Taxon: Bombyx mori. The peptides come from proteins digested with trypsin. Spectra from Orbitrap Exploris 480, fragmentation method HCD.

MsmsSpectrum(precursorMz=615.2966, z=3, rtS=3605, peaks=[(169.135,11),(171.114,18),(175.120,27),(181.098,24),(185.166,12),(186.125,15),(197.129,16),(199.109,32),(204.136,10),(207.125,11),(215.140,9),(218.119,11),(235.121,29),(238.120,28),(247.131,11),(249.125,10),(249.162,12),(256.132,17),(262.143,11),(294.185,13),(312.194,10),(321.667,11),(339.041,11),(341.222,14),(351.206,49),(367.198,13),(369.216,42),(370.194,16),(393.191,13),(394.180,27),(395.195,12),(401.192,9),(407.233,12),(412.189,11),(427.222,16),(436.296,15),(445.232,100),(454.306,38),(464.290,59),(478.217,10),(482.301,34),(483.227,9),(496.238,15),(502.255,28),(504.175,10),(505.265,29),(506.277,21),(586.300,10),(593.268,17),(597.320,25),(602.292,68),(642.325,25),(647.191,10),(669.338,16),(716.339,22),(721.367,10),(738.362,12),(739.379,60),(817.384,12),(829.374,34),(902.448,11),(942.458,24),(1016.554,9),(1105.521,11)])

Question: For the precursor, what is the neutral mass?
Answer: Taking the proton mass 1.00728 off the m/z and then multiplying by 3 gives 1842.868 Da.

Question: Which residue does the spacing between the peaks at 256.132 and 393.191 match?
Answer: The difference is 137.059, which corresponds to histidine (H), residue mass 137.059.

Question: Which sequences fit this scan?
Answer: TGPHIYC(+57.02)IYPHGSVDK
Conf.: probable, 90%

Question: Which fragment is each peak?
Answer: 238.120 b3-H2O, 256.132 b3, 262.143 y2, 321.667 y6 2+, 370.194 y7 2+, 393.191 b4, 505.265 y5, 506.277 b5, 593.268 PHGSVD internal, 642.325 y6, 669.338 b6, 721.367 y7-H2O, 739.379 y7, 829.374 b7, 902.448 y8, 942.458 b8, 1105.521 b9

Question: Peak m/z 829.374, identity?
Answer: At m/z 829.374 the ion is b7, which denotes the first 7 residues (TGPHIYC), charge 1+.

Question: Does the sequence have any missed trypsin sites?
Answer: No, none.

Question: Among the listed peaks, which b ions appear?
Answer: b3, b4, b5, b6, b7, b8 and b9.

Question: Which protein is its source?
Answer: Proteasome subunit beta (733124, Q1HPQ9), residues 145 to 160.